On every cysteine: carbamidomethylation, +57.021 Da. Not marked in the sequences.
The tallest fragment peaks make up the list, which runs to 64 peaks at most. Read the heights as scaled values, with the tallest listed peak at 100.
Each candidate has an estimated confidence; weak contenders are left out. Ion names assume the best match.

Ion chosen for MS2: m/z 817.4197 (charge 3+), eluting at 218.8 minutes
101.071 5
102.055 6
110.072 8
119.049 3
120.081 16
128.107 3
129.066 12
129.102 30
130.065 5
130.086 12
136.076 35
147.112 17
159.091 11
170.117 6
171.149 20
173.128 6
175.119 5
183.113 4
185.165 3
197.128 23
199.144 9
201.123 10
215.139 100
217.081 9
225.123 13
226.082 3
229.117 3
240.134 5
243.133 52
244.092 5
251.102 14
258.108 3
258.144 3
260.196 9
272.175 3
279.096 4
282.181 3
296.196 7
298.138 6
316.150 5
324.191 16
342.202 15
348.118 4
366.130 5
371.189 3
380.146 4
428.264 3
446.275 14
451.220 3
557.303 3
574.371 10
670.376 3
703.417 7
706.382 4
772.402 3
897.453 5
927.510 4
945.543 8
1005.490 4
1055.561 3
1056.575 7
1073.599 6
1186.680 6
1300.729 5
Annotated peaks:
  147.11 y1 +K
  260.20 y2 +L
  446.28 y3 +W
  574.37 y4 +K
  703.42 y5 +E
  945.54 y7 +EL
  1073.60 y8 +Q
  1186.68 y9 +L
  1300.73 y10 +N
  772.40 y12(2+) +DQ
  897.45 y14(2+) +YS
  1005.49 y16(2+) +TD
  243.13 b2 +EI
  342.20 b3 +V
  129.10 y1-H2O
  130.09 y1-NH3
  428.26 y3-H2O
  1056.58 y8-NH3
  706.38 y11-NH3(2+)
  225.12 b2-H2O
  324.19 b3-H2O
  102.06 a1
  215.14 a2
  171.15 VV-CO internal
  173.13 VT-CO internal
  183.11 VT-H2O internal
  199.14 VV internal
  201.12 VT internal
  217.08 TD internal
  240.13 EK-H2O internal
  244.09 DQ internal
  251.10 YS internal
  258.11 QE internal
  258.14 EK internal
  279.10 DY internal
  298.14 VTD-H2O internal
  316.15 VTD internal
  348.12 DYS-H2O internal
  366.13 DYS internal
  371.19 LQE internal
  380.15 TDY internal
  557.30 LEKW internal
  101.07 imm. Q
  136.08 imm. Y
  159.09 imm. W
Interpretation: EIVVTDYSDQNLQELEKWLK
Match probability: 99%
Calculated mass: 2449.2377 Da | Backbone bonds with an ion: 14 of 19 | Measured neutral mass: 2449.237 Da | Stretches of unproven order: E1-I2, T5-D6, Y7-S8, D9-Q10, E14-L15

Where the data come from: The sample analysed here came from Homo sapiens. Sample details: material: primary fibroblasts; treatment: interleukin 1-beta; extract: cytoplasmic fraction; method: Q Exactive, data-dependent, label-free. enzyme=trypsin. Fragmentation = HCD.